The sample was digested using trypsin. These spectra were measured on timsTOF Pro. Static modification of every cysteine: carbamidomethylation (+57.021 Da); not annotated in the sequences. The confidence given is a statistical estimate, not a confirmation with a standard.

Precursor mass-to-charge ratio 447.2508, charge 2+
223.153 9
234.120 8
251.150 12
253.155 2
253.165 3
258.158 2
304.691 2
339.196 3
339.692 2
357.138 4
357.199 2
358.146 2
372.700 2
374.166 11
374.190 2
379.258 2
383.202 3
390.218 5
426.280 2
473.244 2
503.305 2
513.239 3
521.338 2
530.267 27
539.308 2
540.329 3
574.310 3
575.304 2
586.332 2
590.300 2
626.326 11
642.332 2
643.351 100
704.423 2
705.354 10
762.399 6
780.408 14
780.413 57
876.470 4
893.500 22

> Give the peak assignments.
374.17 = y4 | 530.27 = y5 | 643.35 = y6 | 780.41 = y7 | 251.15 = b2 | 704.42 = b6 | 357.14 = y4-NH3 | 513.24 = y5-NH3 | 626.33 = y6-NH3 | 762.40 = y7-H2O | 503.31 = b4-NH3 | 223.15 = a2

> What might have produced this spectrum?
LHLRPSNG
Estimated confidence: 99%

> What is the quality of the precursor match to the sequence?
From the calculated m/z, 447.2512, an error of -1.0 ppm follows.

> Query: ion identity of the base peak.
m/z 643.351, ion y6, the last 6 residues (LRPSNG), charge 1+.

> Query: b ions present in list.
b2 and b6.